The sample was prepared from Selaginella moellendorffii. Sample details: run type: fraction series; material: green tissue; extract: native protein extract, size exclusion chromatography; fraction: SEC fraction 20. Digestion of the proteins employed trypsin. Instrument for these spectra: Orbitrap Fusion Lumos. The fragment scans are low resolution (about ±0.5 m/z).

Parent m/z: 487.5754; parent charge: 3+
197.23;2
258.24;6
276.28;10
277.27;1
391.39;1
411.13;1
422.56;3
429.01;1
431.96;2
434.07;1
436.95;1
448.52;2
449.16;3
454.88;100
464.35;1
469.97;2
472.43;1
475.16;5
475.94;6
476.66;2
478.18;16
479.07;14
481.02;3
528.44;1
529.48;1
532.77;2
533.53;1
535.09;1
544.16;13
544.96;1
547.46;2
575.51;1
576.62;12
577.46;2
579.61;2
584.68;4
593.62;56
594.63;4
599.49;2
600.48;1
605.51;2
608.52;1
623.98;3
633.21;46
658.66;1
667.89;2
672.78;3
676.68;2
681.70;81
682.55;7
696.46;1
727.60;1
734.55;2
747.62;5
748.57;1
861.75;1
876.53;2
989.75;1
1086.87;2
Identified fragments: y2 276.28 | y10²⁺ 576.62 | y11²⁺ 633.21 | y12²⁺ 681.70 | y12³⁺ 454.88 | b11²⁺ 593.62 | y2-H2O 258.24 | y11-H2O²⁺ 623.98 | b9-NH3²⁺ 478.18
Assignment: VPLSSDKEDVDEK - very high
Modifications: none
Formula: C61H101N15O26
Calculated mass: 1459.7042 Da
Error: +0.1 ppm
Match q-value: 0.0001